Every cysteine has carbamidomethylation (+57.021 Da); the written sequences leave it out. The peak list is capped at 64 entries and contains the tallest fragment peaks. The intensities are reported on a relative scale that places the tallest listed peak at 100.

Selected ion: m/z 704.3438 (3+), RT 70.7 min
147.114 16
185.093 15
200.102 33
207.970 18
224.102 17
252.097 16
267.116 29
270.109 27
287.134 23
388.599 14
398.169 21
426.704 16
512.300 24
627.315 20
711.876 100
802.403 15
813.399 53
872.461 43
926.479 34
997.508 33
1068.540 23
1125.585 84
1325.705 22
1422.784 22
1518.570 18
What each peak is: {"512.300": "y4", "627.315": "y5 +D", "813.399": "y6 +W", "926.479": "y7 +L", "997.508": "y8 +A", "1068.540": "y9 +A", "1125.585": "y10 +G", "1325.705": "y12 +SL", "711.876": "y13^2 +P", "270.109": "b3-H2O", "398.169": "b4-H2O", "185.093": "internal-PS", "200.102": "internal-AQ", "287.134": "internal-SAQ"}
Leading candidate: ESAQASDPSLGAALWDLSHR
Probability: 0.90
Other contenders: none found
PTMs: none
Elemental formula: C90H139N27O32
Precursor mass error: +0.8 ppm
Explained intensity: 69%
Protein match: Short-chain dehydrogenase (ASPBRDRAFT_163630, A0A1L9U3Z2)
Taxon: Aspergillus brasiliensis
Measured neutral mass: 2110.010 Da

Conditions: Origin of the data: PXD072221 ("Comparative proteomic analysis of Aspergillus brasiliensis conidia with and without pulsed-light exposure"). Organism(s): Aspergillus brasiliensis CBS 101740. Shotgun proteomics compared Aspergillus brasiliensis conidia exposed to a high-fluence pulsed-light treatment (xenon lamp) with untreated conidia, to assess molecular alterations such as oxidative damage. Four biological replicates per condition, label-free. Recorded for this sample: strain: CBS 101740; material: conidia; treatment: pulsed light; dose: 1.24 J/cm2. Proteolysis was carried out with trypsin. Mass spectrometer used: Q Exactive HF.